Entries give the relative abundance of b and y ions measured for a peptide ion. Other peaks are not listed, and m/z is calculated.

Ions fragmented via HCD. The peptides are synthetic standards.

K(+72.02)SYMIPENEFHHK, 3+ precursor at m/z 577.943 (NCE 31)
1. 147.1128 (50) "y1"
2. 284.1717 (34) "y2"
3. 284.6532 (7) "y4 2+"
4. 288.1554 (37) "b2"
5. 348.1753 (9) "b5 2+"
6. 349.1745 (16) "y5 2+"
7. 421.2306 (23) "y3"
8. 451.2187 (78) "b3"
9. 470.7172 (4) "y7 2+"
10. 518.2444 (4) "b8 2+"
11. 519.2436 (72) "y8 2+"
12. 568.2991 (29) "y4"
13. 575.7856 (8) "y9 2+"
14. 582.2592 (47) "b4"
15. 641.3058 (14) "y10 2+"
16. 656.2999 (5) "b10 2+"
17. 695.3433 (21) "b5"
18. 697.3416 (19) "y5"
19. 722.8375 (5) "y11 2+"
20. 766.3536 (4) "y12 2+"
21. 792.3961 (6) "b6"
22. 811.3846 (20) "y6"
23. 921.4387 (5) "b7"
24. 940.4272 (11) "y7"
25. 1037.4799 (100) "y8"
26. 1150.5640 (1) "y9"

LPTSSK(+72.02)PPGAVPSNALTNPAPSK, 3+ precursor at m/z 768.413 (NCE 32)
1. 147.1128 (37) "y1"
2. 211.1441 (7) "b2"
3. 234.1448 (11) "y2"
4. 331.1976 (67) "y3"
5. 343.6896 (4) "b6 2+"
6. 392.2160 (47) "b7 2+"
7. 414.2347 (4) "y8 2+"
8. 440.7424 (13) "b8 2+"
9. 469.2531 (100) "b9 2+"
10. 486.2558 (9) "b5"
11. 499.2875 (45) "y5"
12. 504.7717 (24) "b10 2+"
13. 506.7747 (3) "y10 2+"
14. 598.8171 (79) "y12 2+"
15. 602.8323 (6) "b12 2+"
16. 613.3304 (23) "y6"
17. 686.3719 (61) "b6"
18. 712.3806 (1) "y15 2+"
19. 714.3781 (47) "y7"
20. 738.8883 (22) "b15 2+"
21. 760.9070 (8) "y16 2+"
22. 783.4247 (11) "b7"
23. 795.4303 (1) "b16 2+"
24. 809.4334 (4) "y17 2+"
25. 827.4622 (34) "y8"
26. 898.4993 (31) "y9"
27. 937.4989 (15) "b9"
28. 996.5234 (1) "y20 2+"
29. 1008.5360 (43) "b10"
30. 1012.5422 (29) "y10"
31. 1099.5742 (18) "y11"
32. 1107.6045 (55) "b11"
33. 1196.6270 (96) "y12"
34. 1204.6572 (5) "b12"
35. 1291.6892 (2) "b13"

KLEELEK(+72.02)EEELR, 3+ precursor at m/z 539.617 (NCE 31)
1. 175.1190 (100) "y1"
2. 209.1264 (7) "y3 2+"
3. 242.1863 (5) "b2"
4. 250.6394 (1) "b4 2+"
5. 288.2030 (45) "y2"
6. 371.2289 (16) "b3"
7. 417.2456 (31) "y3"
8. 438.2271 (17) "y6 2+"
9. 471.7608 (2) "b7 2+"
10. 500.2715 (20) "b4"
11. 536.2820 (4) "b8 2+"
12. 546.2882 (72) "y4"
13. 613.3555 (29) "b5"
14. 665.3246 (7) "b10 2+"
15. 675.3308 (90) "y5"
16. 742.3981 (20) "b6"
17. 875.4469 (28) "y6"
18. 942.5142 (6) "b7"
19. 1004.4895 (7) "y7"

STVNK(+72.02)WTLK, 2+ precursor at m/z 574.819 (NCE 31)
1. 147.1128 (100) "y1"
2. 189.0870 (51) "b2"
3. 260.1969 (37) "y2"
4. 361.2445 (28) "y3"
5. 402.1983 (5) "b4"
6. 431.2451 (20) "y6 2+"
7. 445.2243 (6) "b7 2+"
8. 480.7793 (13) "y7 2+"
9. 501.7664 (2) "b8 2+"
10. 547.3239 (51) "y4"
11. 747.4399 (35) "y5"
12. 788.3937 (26) "b6"
13. 861.4828 (92) "y6"
14. 960.5513 (48) "y7"
15. 1002.5255 (2) "b8"
16. 1061.5990 (3) "y8"

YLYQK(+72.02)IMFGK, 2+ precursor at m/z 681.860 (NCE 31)
1. 147.1128 (36) "y1"
2. 204.1343 (67) "y2"
3. 277.1547 (100) "b2"
4. 351.2027 (68) "y3"
5. 384.7000 (1) "b5 2+"
6. 440.2180 (13) "b3"
7. 462.2546 (4) "y7 2+"
8. 482.2432 (67) "y4"
9. 543.7863 (17) "y8 2+"
10. 568.2766 (4) "b4"
11. 580.2964 (5) "b8 2+"
12. 595.3272 (52) "y5"
13. 600.3283 (2) "y9 2+"
14. 768.3926 (3) "b5"
15. 795.4433 (79) "y6"
16. 881.4767 (1) "b6"
17. 923.5019 (43) "y7"
18. 1086.5652 (78) "y8"
19. 1159.5856 (2) "b8"
20. 1199.6493 (9) "y9"
21. 1216.6071 (1) "b9"